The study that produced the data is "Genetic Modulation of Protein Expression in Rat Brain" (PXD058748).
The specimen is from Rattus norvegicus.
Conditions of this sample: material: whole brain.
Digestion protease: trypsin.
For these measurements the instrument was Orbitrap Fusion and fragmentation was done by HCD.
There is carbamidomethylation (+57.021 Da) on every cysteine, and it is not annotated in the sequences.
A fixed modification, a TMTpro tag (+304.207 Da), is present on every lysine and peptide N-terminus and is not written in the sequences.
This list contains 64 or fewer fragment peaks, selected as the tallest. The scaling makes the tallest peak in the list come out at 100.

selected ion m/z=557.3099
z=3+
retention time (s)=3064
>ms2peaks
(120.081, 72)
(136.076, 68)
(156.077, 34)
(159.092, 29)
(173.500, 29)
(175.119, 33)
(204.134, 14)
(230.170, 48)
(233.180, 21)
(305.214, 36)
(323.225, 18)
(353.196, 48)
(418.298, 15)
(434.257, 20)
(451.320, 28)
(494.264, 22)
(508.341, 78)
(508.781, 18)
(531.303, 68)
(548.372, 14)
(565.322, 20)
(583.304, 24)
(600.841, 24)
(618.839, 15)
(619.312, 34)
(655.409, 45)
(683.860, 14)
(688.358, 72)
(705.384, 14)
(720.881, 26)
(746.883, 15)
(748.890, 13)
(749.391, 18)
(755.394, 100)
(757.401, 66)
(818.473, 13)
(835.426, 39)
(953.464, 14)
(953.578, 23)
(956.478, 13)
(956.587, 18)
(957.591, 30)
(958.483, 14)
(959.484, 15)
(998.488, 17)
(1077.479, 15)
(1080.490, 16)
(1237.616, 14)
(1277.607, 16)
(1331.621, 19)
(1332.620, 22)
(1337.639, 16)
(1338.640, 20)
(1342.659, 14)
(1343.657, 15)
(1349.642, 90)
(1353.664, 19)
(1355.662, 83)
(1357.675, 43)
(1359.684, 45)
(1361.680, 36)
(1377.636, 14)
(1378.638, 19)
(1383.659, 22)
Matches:
1) ERDFYFGK [confident, 99%]
Calculated monoisotopic mass: 1668.9121 Da
Error: -2.5 ppm
Matched intensity: 29%
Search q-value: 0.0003
Measured neutral mass: 1668.908 Da
Residues whose order the peaks leave open: R2-D3
Marked peaks:
451.320: y1
508.341: y2
655.409: y3
818.473: y4
618.839: y7++
434.257: b1
705.384: b3
353.196: b3++
688.358: b3-NH3
835.426: b4-NH3
998.488: b5-NH3
120.081: F immonium
136.076: Y immonium
305.214: tag ion